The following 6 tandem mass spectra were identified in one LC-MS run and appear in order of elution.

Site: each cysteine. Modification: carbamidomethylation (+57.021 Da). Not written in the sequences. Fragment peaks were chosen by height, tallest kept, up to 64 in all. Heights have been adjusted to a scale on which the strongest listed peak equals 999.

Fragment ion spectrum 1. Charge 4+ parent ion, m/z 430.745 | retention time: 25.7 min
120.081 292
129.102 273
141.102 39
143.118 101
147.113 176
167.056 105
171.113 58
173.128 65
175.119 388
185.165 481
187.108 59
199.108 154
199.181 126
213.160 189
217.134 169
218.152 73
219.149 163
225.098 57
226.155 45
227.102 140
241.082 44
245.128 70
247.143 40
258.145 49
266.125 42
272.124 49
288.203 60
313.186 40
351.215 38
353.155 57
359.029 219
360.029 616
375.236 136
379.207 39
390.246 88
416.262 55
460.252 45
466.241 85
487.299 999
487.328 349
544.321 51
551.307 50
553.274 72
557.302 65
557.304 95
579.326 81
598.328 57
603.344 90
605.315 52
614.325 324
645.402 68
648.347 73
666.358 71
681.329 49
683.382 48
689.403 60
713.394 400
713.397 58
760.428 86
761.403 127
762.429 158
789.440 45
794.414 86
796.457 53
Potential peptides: {"VLLGAHSLSQPEPSKR isolated at M+1": 0.90}
Molecular formula: C75H127N23O23 | Neutral mass: 1718.951 Da (M+1 peak)
Fragment matches:
y(4) 487.299
a(2) 185.165
y(6) 713.394
y(1) 175.119
b(2) 213.160
y(3) 390.246
internal-GAHS 353.155
y(5)-H2O 598.328
internal-GAH 266.125
internal-PSK 313.186
internal-LGAH 379.207

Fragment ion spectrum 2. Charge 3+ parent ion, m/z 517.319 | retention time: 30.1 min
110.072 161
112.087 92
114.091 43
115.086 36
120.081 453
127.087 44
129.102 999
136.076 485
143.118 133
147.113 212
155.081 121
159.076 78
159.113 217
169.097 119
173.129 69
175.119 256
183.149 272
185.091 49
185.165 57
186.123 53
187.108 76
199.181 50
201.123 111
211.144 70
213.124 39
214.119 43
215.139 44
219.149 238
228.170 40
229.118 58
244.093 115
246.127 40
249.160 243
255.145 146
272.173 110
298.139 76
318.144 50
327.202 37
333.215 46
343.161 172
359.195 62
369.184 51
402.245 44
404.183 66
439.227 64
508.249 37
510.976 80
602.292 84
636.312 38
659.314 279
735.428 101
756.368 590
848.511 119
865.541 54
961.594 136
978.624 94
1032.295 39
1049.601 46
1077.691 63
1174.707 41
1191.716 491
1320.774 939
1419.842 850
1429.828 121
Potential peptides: {"KVENVLIRPINPR isolated at M+2": 0.99}
Molecular formula: C69H122N22O18 | Neutral mass: 1548.935 Da (M+2 peak)
Fragment matches:
y(11) 1320.774
y(12) 1419.842
y(1) 175.119
internal-VEN 343.161
y(2)-NH3 255.145
y(8)-NH3 961.594
y(7)-NH3 848.511
y(2) 272.173
y(6)-NH3 735.428
y(8) 978.624
imm(R-NH3) 112.087
p-NH3 3+ 510.976
b(2)-NH3 211.144
y(9) 1077.691
y(7) 865.541
y(3)-NH3 369.184
y(10)-NH3 1174.707
b(2) 228.170
internal-NVL 327.202

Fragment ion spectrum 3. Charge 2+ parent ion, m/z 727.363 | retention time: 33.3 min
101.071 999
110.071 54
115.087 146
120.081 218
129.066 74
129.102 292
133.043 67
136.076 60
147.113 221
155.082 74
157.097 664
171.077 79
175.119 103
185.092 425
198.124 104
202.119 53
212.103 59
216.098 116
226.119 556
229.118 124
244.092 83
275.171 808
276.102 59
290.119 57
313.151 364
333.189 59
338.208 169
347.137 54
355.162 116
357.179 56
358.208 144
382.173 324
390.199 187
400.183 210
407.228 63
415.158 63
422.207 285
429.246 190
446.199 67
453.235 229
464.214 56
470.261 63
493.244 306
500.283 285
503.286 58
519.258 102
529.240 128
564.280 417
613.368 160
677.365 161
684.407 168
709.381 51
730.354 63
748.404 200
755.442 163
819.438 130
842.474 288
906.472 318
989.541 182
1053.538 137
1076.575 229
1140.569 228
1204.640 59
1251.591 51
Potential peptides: {"SPQSFSAAIAAM(+15.99)QK isolated at M+1": 0.99}
Molecular formula: C62H101N17O21S | Neutral mass: 1452.711 Da (M+1 peak)
Fragment matches:
imm(Q) 101.071
y(2) 275.171
a(2) 157.097
internal-PQ 226.119
b(2) 185.092
y(5) 564.280
b(3) 313.151
b(4)-H2O 382.173
y(9) 906.472
y(4) 493.244
y(1)-H2O 129.102
y(9)-CH4SO 842.474
y(3) 422.207
y(5)-CH4SO 500.283
y(11)-CH4SO 1076.575
y(11) 1140.569
y(1) 147.113
imm(F) 120.081
b(4) 400.183
y(7) 748.404
y(4)-CH4SO 429.246
y(10)-CH4SO 989.541
y(7)-CH4SO 684.407
y(8)-CH4SO 755.442
y(6) 677.365
y(6)-CH4SO 613.368
y(3)-CH4SO 358.208
y(10) 1053.538
y(8) 819.438
b(5)-H2O 529.240
internal-QS 216.098
internal-PQ-CO 198.124
internal-M(+15.99)Q 276.102
internal-AAM(+15.99) 290.119
internal-AM(+15.99)Q 347.137

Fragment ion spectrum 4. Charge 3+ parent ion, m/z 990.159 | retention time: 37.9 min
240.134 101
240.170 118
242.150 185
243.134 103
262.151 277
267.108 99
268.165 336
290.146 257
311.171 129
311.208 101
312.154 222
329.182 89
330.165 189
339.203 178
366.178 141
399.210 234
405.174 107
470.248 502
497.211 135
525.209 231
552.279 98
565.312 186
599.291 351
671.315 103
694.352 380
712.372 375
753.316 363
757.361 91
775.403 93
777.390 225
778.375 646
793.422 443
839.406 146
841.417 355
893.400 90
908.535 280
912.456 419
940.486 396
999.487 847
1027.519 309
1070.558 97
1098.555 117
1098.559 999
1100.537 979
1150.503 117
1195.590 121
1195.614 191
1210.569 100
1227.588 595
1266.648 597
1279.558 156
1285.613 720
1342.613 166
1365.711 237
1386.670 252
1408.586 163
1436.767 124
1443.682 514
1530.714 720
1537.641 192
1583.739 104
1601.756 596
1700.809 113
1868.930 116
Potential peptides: {"LQSVHEVFSAPAVASGTGQTSAELEAHSR isolated at M+2": 0.99}
Molecular formula: C126H200N38O45 | Neutral mass: 2967.455 Da (M+2 peak)
Fragment matches:
b(10) 1098.559
y(10) 1100.537
y(9) 999.487
y(15) 1530.714
y(12) 1285.613
b(12) 1266.648
y(16) 1601.756
y(14) 1443.682
y(4) 470.248
b(7) 793.422
y(8) 912.456
b(8) 940.486
b(6) 694.352
y(6) 712.372
y(7) 841.417
y(5) 599.291
internal-PAV 268.165
b(9) 1027.519
y(2) 262.151
y(13) 1386.670
b(13) 1365.711
y(3) 399.210
b(3)-NH3 312.154
b(11) 1195.614
b(5) 565.312
b(2) 242.150
internal-APAV 339.203
internal-VHE 366.178
b(3)-H2O 311.171
b(14) 1436.767
y(19) 1868.930
y(17) 1700.809
y(16)-H2O 1583.739
internal-EL 243.134
internal-APA 240.134
y(11)-H2O 1210.569
internal-HE 267.108
a(10) 1070.558
b(7)-H2O 775.403
b(3) 329.182

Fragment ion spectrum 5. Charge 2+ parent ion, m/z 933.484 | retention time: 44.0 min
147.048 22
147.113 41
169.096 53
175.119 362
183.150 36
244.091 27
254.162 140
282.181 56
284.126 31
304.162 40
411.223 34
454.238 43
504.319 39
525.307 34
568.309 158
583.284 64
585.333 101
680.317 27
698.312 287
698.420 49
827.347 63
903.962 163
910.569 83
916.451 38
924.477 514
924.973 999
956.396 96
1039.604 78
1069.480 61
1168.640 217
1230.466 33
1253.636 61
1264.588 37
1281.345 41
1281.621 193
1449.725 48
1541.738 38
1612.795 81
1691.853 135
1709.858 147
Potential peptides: {"RPAEEDEELVLPALER": 0.99}
Molecular formula: C80H132N22O29 | Neutral mass: 1864.953 Da
Fragment matches:
p-NH3 2+ 924.973
p-H2O 2+ 924.477
y(1) 175.119
b(6) 698.312
y(10) 1168.640
b(11) 1281.621
y(5)-NH3 568.309
y(15) 1709.858
b(2) 254.162
b(15) 1691.853
y(5) 585.333
b(8) 956.396
y(8) 910.569
y(14) 1612.795
y(9) 1039.604
b(5) 583.284
b(7) 827.347
b(9) 1069.480
a(11) 1253.636
internal-LPA 282.181
internal-PA 169.096
y(6) 698.420
b(13) 1449.725
b(4) 454.238
y(2) 304.162
b(11)-NH3 1264.588
internal-PALE 411.223

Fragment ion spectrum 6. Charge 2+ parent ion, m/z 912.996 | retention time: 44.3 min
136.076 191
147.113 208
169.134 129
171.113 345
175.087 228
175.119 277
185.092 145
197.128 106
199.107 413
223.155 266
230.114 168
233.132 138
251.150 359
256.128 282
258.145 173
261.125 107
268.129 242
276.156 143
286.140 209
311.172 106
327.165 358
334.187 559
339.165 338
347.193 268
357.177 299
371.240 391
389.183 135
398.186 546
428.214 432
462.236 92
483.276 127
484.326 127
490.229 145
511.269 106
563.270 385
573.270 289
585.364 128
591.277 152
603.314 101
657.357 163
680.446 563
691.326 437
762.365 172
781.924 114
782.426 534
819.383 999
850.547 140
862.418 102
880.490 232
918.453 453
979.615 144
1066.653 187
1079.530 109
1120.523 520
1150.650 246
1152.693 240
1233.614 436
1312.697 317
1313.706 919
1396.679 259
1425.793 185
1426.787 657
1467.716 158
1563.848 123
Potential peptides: {"M(+15.99)LHLCSSQGLPVLPVR isolated at M+2": 0.90}
Molecular formula: C79H135N23O22S2 | Neutral mass: 1823.977 Da (M+2 peak)
Fragment matches:
y(12) M+1 1313.706
y(13) M+1 1426.787
y(6) 680.446
b(3)-CH4SO 334.187
b(3) 398.186
y(14) 2+ M+1 782.426
y(3) 371.240
b(10)-H2O 2+ 563.270
y(12) 1312.697
y(1) 175.119
y(11) 1152.693
y(13) 1425.793
y(8) 850.547
a(2) 233.132
a(4) 483.276
y(4) 484.326
y(14) 2+ 781.924
b(10)-CH4SO 1079.530
b(2) 261.125
b(4) 511.269
b(2)-CH4SO 197.128

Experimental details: The analysed material came from Canis lupus familiaris. Experimental condition: strain: adipose-derived mesenchymal stem cells; material: secretome (conditioned culture medium); health: healthy donor; medium: serum-free DMEM low glucose, 48 h; extract: TCA/deoxycholate protein precipitation, trypsin digest. The peptides result from digestion with trypsin. MS used: Q Exactive Plus.